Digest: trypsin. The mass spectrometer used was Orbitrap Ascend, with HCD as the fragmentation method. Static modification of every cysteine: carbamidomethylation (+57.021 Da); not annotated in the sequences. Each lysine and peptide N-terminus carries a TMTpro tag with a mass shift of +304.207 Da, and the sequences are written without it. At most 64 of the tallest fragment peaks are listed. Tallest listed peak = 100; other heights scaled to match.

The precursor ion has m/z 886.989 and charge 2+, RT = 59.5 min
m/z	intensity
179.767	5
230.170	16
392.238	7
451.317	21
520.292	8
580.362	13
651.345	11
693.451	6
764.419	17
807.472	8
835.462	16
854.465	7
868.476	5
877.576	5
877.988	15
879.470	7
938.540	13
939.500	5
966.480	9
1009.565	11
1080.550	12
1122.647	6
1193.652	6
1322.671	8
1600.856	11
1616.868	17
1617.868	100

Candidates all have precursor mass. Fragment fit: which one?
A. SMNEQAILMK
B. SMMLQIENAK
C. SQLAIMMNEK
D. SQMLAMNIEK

Choice D, SQMLAMNIEK.

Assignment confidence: 0.99
Annotated peaks: 451.317 y1; 580.362 y2; 651.345 b3; 693.451 y3; 764.419 b4; 807.472 a5; 835.462 b5; 877.988 prec-H2O++; 938.540 y5; 1009.565 y6; 1080.550 b7; 1122.647 y7; 1193.652 b8; 1322.671 b9